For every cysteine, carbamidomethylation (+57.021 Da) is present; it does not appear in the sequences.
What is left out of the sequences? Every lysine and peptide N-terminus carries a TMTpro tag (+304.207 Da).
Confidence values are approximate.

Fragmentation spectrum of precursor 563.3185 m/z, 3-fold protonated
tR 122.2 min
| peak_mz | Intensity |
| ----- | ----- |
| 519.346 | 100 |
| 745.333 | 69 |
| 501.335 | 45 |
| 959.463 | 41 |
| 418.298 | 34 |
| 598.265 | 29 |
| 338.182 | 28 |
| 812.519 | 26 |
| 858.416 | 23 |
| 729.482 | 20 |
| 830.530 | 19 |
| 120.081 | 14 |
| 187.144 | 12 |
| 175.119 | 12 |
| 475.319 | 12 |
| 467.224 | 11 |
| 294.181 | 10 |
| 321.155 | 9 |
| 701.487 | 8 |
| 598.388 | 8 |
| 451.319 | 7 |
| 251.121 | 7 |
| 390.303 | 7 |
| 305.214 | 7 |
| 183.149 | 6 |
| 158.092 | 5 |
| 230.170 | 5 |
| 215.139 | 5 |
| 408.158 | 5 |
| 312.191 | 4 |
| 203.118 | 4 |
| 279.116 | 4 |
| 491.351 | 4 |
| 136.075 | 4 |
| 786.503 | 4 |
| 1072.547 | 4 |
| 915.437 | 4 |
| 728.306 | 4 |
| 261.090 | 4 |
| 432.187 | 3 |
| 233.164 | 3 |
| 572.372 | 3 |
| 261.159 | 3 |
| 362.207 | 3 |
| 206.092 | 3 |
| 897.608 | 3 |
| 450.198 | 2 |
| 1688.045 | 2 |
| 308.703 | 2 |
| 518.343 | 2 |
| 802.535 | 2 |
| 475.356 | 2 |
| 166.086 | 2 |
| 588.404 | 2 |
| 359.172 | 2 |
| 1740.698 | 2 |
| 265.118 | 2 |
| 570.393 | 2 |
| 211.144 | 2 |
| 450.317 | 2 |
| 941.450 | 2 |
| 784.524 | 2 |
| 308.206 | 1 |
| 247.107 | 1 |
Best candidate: LTPITIFMEYR (prob. 0.99)
Modifications: only the fixed ones | Precursor error: -0.2 ppm | Explained intensity: 89% | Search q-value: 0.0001 | Organism: Mus musculus | Residues the ladder does not order: none
Peak assignments: [(519.35, "b2"), (745.33, "y5"), (501.34, "b2-H2O"), (959.46, "y7"), (418.30, "b1"), (598.27, "y4"), (338.18, "y2"), (812.52, "b5-H2O"), (858.42, "y6"), (729.48, "b4"), (830.53, "b5"), (120.08, "imm. F"), (187.14, "int(IT-CO)"), (175.12, "y1"), (467.22, "y3"), (294.18, "int(TPI-H2O)"), (321.16, "y2-NH3"), (701.49, "a4"), (598.39, "b3-H2O"), (251.12, "int(FM-CO)"), (390.30, "a1"), (305.21, "intact tag"), (183.15, "int(PI-CO)"), (158.09, "y1-NH3"), (215.14, "int(IT)"), (408.16, "int(FME)"), (312.19, "int(TPI)"), (279.12, "int(FM)"), (491.35, "a2"), (136.08, "imm. Y"), (1072.55, "y8"), (728.31, "y5-NH3"), (261.09, "int(ME)"), (233.16, "int(IF-CO)"), (261.16, "int(IF)"), (362.21, "int(TIF)"), (450.20, "y3-NH3"), (802.54, "a5"), (588.40, "a3"), (211.14, "int(PI)"), (941.45, "y7-H2O")]

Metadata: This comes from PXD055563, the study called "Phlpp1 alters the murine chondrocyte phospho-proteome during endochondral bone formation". Taxon: Mus musculus. Sample conditions: material: chondrocytes; extract: total protein (unenriched); fraction: 11. Digested with trypsin. MS/MS acquired on Orbitrap Fusion Lumos.